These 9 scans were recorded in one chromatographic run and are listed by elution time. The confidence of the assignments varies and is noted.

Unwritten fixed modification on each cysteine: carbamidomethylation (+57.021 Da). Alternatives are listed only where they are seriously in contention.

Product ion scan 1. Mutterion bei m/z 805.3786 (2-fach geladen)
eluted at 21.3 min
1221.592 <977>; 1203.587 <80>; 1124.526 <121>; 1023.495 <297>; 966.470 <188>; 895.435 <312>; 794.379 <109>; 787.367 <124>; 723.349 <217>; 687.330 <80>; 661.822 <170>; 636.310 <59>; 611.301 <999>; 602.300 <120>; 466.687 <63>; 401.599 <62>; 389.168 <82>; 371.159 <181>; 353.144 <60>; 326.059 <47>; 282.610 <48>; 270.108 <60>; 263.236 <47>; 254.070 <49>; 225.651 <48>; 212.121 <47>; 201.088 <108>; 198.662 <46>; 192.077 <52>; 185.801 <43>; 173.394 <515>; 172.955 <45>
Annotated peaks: y5 (636.310), y6 +S (723.349), y7 +A (794.379), y8 +T (895.435), y9 +A (966.470), y10 +G (1023.495), y11 +T (1124.526), y12 +P (1221.592), y12(2+) (611.301), y13(2+) +T (661.822), b2 +AE (201.088), b4 +ST (389.168), y12-18 (1203.587), y12-18(2+) (602.300), b3-18 (270.108), b4-18 (371.159)
Top hit: AESTPTGATASTTQMR (99%)
Bond coverage: 10 of 15
Stretches of unproven order: A1-E2, T12-R16

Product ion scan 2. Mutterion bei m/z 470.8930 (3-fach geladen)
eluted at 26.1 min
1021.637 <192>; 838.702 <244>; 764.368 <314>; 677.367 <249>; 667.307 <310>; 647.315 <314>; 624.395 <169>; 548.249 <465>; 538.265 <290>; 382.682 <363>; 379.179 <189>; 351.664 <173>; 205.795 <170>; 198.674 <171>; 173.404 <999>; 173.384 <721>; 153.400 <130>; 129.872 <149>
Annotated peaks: y4 (538.265), y5 +E (667.307), y6 +P (764.368), y6(2+) (382.682), b4 (548.249), b5 +V (647.315)
Top hit: FRDEVPEEAYR (90%)
Bond coverage: 4 of 10
Stretches of unproven order: F1-E4, E8-R11

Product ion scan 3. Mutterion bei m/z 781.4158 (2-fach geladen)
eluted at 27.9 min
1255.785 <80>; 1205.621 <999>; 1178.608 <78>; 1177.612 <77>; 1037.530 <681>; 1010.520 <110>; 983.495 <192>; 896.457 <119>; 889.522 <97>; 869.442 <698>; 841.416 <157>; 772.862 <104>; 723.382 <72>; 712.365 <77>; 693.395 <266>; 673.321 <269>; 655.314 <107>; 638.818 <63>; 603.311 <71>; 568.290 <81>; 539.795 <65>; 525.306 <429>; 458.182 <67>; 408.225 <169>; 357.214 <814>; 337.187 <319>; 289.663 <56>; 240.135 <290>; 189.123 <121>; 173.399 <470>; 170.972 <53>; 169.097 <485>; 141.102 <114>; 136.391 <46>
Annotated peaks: y2 +AV (189.123), y4 +PA (357.214), y6 +PA (525.306), y8 +PA (693.395), y10 +PV (889.522), b7 (673.321), b9 +PV (869.442), b11 +PA (1037.530), b13 +PA (1205.621), b13(2+) (603.311), b7-18 (655.314), int PA-28 (141.102), int PA (169.097), int APA (240.135), int PAPA (337.187), int PAPAA (408.225)
Top hit: SKAGQ[Deamidated]AEPVPAPAPAAV (80%) / none of these (20%)

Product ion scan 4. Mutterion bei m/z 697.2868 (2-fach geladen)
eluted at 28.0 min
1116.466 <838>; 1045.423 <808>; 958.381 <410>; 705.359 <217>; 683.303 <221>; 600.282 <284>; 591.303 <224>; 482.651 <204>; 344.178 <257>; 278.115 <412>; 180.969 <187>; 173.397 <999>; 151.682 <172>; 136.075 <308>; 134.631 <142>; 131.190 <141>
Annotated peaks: y4 (600.282), y7 +DDQ (958.381), y8 +S (1045.423), y9 +A (1116.466), b2 +YN (278.115), imm. Y (136.075)
Top hit: YNASDDQYFRD (90%)
Bond coverage: 4 of 10
Stretches of unproven order: Y1-N2, D5-Q7, Y8-D11

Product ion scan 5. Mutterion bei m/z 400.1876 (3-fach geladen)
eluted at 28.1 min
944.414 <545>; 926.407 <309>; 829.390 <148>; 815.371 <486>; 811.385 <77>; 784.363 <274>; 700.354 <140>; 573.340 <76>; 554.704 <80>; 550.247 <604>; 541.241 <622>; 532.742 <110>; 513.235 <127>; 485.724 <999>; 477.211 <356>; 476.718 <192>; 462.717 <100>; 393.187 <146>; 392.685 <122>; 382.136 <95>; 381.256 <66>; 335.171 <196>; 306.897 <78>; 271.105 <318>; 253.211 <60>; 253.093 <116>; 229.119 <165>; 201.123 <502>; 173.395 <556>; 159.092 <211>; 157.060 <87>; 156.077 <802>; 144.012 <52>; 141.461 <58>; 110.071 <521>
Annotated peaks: y1 +H (156.077), y2 +D (271.105), y4 +IE (513.235), y5(2+) +R (335.171), y6 +D (784.363), y6(2+) (392.685), y7(2+) +W (485.724), y8(2+) +E (550.247), b2 +VE (229.119), y2-18 (253.093), y3-18 (382.136), y7-18(2+) (476.718), y7-17(2+) (477.211), y8-18(2+) (541.241), a2 (201.123), imm. H (110.071), imm. W (159.092)
Top hit: VEWDRIEDH (99%)
Bond coverage: 7 of 8
Stretches of unproven order: I6-E7

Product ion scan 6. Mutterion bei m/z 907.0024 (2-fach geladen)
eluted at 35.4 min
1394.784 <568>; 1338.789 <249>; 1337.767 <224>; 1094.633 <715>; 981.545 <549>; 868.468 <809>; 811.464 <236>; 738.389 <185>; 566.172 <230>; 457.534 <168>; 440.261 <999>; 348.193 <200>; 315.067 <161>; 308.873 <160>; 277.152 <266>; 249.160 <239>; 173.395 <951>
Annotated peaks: y4 (440.261), y10 (868.468), y11 +L (981.545), y12 +L (1094.633), y15 +SGV (1337.767), y16 +G (1394.784), b2 +YL (277.152), b3 +A (348.193), a2 (249.160)
Top hit: YLAAGSGVLLGGSAGVPPAR (90%)
Bond coverage: 8 of 19
Stretches of unproven order: Y1-L2, S6-V8, G11-V16, P17-R20

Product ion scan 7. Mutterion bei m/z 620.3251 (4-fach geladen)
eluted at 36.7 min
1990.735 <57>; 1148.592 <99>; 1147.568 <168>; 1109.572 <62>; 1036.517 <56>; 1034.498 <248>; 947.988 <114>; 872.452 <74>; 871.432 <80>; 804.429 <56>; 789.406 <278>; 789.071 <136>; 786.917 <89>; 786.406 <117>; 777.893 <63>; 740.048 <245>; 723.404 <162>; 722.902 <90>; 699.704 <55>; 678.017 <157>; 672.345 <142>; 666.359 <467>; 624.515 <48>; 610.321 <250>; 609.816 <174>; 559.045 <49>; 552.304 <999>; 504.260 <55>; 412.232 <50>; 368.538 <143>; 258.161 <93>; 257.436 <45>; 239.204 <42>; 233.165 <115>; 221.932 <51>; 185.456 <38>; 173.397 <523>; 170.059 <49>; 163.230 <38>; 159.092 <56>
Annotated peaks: y9(2+) (552.304), y9(3+) (368.538), y10(2+) +D (609.816), y11(2+) +I (666.359), y12(2+) +L (722.902), y13(2+) +Y (804.429), y16(2+) +GTE (947.988), y17(3+) +H (678.017), y19(2+) +SV (1109.572), y19(3+) (740.048), y20(3+) +F (789.071), b8 (871.432), b9 +Y (1034.498), a2 (233.165), y10(2+) 13C (610.321), y20(3+) 13C (789.406)
Top hit: LFSVHGTEYLIDPQSSYPLRR (90%)
Bond coverage: 9 of 20
Stretches of unproven order: S3-V4, G6-E8, P13-R21

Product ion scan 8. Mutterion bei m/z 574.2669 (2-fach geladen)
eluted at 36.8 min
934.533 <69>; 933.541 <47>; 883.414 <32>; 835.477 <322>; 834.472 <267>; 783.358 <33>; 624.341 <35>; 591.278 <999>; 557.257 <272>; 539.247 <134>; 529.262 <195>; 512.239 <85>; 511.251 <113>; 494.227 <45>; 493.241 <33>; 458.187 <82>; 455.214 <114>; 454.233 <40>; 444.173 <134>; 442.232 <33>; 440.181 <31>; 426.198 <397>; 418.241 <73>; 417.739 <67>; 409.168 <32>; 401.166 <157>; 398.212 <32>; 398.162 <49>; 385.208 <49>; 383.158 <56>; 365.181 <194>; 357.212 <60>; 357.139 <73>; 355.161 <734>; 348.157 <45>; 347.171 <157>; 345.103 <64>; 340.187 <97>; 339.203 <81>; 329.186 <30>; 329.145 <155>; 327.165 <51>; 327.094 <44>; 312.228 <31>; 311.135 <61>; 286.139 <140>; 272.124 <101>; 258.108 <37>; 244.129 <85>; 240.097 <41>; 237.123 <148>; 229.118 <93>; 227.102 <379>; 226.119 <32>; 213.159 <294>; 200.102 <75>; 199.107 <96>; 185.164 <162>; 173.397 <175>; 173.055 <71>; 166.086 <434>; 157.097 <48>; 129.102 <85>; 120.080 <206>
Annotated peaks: y1 +F (166.086), y2 +A (237.123), y3 +Q (365.181), y4 +E (494.227), y5 +P (591.278), b2 +GD (173.055), b3 +L (286.139), b4 +D (401.166), b5 +G (458.187), b6 +V (557.257), b8 +PE (783.358), y3-18 (347.171), y3-17 (348.157), b4-18 (383.158), b5-18 (440.181), b6-18 (539.247), a6 (529.262), int DGV (272.124), int EQA-18 (311.135), int EQA (329.145), int PEQ (355.161), int LDGV (385.208), int PEQA (426.198), int VPEQ (454.233), imm. F (120.080)
Top hit: GDLDGVPEQAF (99%)
Bond coverage: 9 of 10
Stretches of unproven order: G1-D2

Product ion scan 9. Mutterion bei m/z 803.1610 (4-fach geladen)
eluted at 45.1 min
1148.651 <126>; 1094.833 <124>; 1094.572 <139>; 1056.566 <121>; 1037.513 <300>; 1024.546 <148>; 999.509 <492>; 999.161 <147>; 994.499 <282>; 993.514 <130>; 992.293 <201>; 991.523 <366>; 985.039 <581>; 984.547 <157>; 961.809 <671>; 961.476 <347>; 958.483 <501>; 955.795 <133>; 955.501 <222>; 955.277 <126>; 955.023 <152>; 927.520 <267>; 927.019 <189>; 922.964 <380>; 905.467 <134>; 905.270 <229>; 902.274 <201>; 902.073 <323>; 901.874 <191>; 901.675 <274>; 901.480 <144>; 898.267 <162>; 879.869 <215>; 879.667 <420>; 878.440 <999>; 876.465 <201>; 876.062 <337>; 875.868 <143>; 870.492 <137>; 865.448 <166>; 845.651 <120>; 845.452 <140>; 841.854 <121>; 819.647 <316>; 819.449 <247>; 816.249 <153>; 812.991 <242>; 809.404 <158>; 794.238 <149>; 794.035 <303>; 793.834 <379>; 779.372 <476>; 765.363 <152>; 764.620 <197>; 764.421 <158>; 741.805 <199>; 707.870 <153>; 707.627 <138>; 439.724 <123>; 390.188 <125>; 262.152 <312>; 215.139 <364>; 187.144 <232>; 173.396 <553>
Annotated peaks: y11 (1148.651), y16(2+) (865.448), y17(2+) +N[Deamidated] (922.964), y18(2+) +A (958.483), y20(2+) +SA (1037.513), y27(3+) (961.476), y28(3+) +I (999.161), b2 +TL (215.139), b8-18 (876.465), a2 (187.144), y27(3+) 13C (961.809)
Top hit: TLIPFHNAELSAAN[Deamidated]DELSHGSALLNSFLAR (60%) / none of these (40%)

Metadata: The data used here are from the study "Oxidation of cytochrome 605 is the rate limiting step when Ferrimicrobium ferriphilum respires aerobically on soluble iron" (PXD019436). The specimen is from Ferrimicrobium acidiphilum DSM 19497. Digested with trypsin. Fragmentation by HCD; spectra measured on Orbitrap Fusion.